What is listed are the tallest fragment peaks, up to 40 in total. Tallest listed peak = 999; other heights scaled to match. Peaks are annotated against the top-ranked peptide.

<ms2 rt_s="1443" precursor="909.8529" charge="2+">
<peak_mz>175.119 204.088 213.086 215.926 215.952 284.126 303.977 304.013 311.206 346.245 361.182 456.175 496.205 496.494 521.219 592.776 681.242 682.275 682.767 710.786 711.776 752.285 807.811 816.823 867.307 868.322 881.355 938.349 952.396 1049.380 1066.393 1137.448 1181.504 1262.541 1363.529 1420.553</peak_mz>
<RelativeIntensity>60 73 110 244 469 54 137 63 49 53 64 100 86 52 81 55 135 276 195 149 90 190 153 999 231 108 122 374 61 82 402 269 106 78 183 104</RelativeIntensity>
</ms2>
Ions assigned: y1 (175.119) | int(DP) (213.086) | b3 (284.126) | y3 (361.182) | b5 (456.175) | int(PDGPE) (496.205) | y4 (521.219) | y5 (681.242) | b7 (682.275) | y13^2 (710.786) | y6 (752.285) | y15-H2O^2 (807.811) | y15^2 (816.823) | y7 (867.307) | b9 (881.355) | y8 (938.349) | b10 (952.396) | y9-NH3 (1049.380) | y9 (1066.393) | y10 (1137.448) | y12 (1363.529) | y13 (1420.553)
Possible sequences:
1) ADPDGPEAQADAC[Carbamidomethyl]C[Carbamidomethyl]GER (firm, 99%)
Mods: carbamidomethylation on C13 and carbamidomethylation on C14; Formula: C69H107N23O31S2; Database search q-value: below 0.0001; Residues whose order the peaks leave open: A1-D2, P6-E7, G15-E16

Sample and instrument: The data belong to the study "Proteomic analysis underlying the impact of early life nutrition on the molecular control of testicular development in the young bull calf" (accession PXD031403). The sample under study is from Bos taurus. Sample details: material: testes parenchyma. The protein sample was treated with trypsin for digestion. How were the spectra acquired? On Q Exactive, using HCD.